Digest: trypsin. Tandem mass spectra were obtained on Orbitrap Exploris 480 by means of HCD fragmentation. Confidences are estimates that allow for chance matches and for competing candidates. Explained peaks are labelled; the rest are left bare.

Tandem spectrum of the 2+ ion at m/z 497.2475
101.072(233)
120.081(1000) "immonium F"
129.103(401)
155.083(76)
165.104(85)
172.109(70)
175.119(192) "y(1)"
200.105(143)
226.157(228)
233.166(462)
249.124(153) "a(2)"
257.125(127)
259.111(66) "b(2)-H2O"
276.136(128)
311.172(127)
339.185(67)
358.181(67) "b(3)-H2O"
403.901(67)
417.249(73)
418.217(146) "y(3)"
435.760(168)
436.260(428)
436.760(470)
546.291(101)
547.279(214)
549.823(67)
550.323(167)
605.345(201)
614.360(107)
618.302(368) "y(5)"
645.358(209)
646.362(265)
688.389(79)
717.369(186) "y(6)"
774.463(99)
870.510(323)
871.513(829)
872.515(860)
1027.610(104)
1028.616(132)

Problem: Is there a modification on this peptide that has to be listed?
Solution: No modification to report.

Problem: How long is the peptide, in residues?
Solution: It contains 8 residues.

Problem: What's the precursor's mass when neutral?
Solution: 992.480 Da; that is (m/z − 1.00728) times 2.

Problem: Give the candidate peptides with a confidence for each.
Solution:
- EFVAEGWR - 99%

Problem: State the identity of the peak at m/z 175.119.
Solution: Assignment for m/z 175.119: y(1), i.e. the last residue (R), charge 1+.

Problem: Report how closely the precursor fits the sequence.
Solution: The m/z should be 497.2431 in theory, so the error is +8.9 ppm.